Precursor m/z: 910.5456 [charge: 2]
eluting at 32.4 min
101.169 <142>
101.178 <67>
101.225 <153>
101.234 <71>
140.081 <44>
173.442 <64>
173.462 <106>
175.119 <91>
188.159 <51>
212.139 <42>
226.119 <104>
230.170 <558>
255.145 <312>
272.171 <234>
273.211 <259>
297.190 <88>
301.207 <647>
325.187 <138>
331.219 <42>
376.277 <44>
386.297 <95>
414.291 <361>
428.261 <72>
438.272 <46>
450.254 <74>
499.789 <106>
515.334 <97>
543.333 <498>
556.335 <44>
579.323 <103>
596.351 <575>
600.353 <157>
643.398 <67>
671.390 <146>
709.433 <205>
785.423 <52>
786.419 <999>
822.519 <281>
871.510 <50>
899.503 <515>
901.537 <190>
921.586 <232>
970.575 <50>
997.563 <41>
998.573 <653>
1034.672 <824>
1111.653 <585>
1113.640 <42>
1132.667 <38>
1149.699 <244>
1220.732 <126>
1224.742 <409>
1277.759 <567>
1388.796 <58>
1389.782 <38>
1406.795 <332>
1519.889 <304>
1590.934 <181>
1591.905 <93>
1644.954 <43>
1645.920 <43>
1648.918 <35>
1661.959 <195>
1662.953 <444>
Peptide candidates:
1. (tmt)-ALEGADLVIIPAGVPR, probability 99%
Modifications: a TMT 6/10/11-plex tag on the N-terminus
Theoretical neutral mass: 1819.0770 Da
Precursor error: -0.2 ppm
Intensity explained: 83%
Bond coverage: 13 of 15
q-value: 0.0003
Order not shown by the fragments: P11-A12, G13-V14
What each peak is:
- b6, 786.419
- y10, 1034.672
- b8, 998.573
- b1, 301.207
- b9, 1111.653
- y6, 596.351
- y13, 1277.759
- whole tag, 230.170
- b7, 899.503
- b3, 543.333
- b10, 1224.742
- b2, 414.291
- y14, 1406.795
- y2-NH3, 255.145
- y15, 1519.889
- y8, 822.519
- a1, 273.211
- y11, 1149.699
- y2, 272.171
- y9, 921.586
- y7, 709.433
- p-H2O 2+, 901.537
- b4, 600.353
- b5, 671.390
- int(PAGV), 325.187
- y12, 1220.732
- int(PAG), 226.119
- y6-NH3, 579.323
- a3, 515.334
- a2, 386.297
- y1, 175.119
- y4, 428.261
- a5, 643.398
- y14-H2O, 1388.796
- a8, 970.575
- a7, 871.510
- y14-NH3, 1389.782
- y11-NH3, 1132.667

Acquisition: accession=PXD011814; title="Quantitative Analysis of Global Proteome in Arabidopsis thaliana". organism=Arabidopsis thaliana. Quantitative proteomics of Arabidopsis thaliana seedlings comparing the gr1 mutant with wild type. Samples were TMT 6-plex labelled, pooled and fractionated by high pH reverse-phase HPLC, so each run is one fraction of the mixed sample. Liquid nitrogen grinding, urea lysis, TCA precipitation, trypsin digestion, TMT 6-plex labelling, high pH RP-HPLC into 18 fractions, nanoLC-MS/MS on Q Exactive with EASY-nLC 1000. Sample conditions: material: seedling. The digest was prepared with trypsin. Peptides were fragmented with HCD and the spectra were recorded on Q Exactive.